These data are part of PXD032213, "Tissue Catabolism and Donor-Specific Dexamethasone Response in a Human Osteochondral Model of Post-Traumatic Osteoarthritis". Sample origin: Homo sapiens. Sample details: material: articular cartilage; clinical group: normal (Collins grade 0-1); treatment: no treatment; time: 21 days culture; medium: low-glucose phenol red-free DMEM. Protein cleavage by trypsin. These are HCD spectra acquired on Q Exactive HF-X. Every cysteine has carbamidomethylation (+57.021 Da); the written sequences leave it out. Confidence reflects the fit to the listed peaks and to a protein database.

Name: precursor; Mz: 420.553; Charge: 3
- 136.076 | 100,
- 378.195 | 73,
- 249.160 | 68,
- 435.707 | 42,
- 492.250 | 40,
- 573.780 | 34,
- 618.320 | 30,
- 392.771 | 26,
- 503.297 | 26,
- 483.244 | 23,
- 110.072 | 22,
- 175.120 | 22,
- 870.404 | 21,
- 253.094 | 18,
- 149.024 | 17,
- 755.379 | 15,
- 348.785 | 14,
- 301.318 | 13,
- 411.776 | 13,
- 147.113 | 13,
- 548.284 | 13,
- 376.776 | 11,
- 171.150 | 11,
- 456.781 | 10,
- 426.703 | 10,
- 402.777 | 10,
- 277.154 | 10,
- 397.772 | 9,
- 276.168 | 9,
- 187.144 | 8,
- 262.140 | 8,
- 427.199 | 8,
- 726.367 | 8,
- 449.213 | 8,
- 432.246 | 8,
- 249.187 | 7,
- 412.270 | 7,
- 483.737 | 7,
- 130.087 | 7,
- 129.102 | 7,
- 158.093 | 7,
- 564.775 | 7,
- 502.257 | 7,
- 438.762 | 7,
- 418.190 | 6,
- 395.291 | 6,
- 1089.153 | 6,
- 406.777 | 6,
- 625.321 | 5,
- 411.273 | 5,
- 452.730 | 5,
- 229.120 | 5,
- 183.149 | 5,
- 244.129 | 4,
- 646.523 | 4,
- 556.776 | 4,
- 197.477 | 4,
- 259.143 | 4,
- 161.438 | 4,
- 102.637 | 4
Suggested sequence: LYLDHN[Deamidated]NLTR - highly likely
Modifications: deamidation on N6
Chemical formula: C55H86N16O18
Matched intensity: 66%
Backbone bonds with an ion: 8 of 9
Source protein: Fibromodulin (FMOD, Q06828)
Position in protein: 160-169
Ions assigned: [(110.072, "imm H"), (136.076, "imm Y"), (158.093, "y1-NH3"), (175.120, "y1"), (229.120, "internal LD"), (249.160, "a2"), (253.094, "internal DH"), (259.143, "b2-H2O"), (276.168, "y2"), (277.154, "b2"), (378.195, "y6^2"), (426.703, "y7-H2O^2"), (427.199, "b7-H2O^2"), (435.707, "y7^2"), (483.244, "y8-H2O^2"), (483.737, "b8-H2O^2"), (492.250, "y8^2"), (503.297, "y4"), (564.775, "y9-H2O^2"), (573.780, "y9^2"), (618.320, "y5"), (755.379, "y6"), (870.404, "y7")]